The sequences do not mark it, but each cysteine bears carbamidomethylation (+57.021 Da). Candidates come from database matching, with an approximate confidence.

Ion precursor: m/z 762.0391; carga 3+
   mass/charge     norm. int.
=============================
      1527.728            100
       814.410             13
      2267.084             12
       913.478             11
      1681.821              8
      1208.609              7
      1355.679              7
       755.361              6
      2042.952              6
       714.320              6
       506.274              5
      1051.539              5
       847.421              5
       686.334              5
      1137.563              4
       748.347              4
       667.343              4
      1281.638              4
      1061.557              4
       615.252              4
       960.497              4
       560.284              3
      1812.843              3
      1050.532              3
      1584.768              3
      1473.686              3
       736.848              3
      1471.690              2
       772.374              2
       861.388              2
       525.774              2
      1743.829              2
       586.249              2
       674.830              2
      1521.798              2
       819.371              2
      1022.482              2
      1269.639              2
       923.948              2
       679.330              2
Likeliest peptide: QIETMPHVMFGGLAHEPAYR
Confidence in the match: 0.90
Modified residues: none | Chemical formula: C102H154N28O28S2 | Calculated monoisotopic mass: 2283.0929 Da | Error: +1.1 ppm | Backbone bonds with an ion: 7 of 19 | From protein: Adenosylmethionine-8-amino-7-oxononanoate aminotransferase (bioA, A0A0H3C742) | Protein positions: 72-91 | Protein's organism: Caulobacter vibrioides
Marked peaks:
- 506.274: y4
- 772.374: y6
- 674.830: y12 2+
- 1584.768: y14
- 1681.821: y15
- 1812.843: y16
- 2042.952: y18
- 755.361: y6-NH3
- 586.249: b5-NH3
- 819.371: b7-H2O
- 748.347: b14-NH3 2+

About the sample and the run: Organism of origin: Caulobacter vibrioides NA1000. The sample: strain: NA1000; material: whole cells. Proteins were proteolysed with trypsin. Acquisition was done on timsTOF Pro.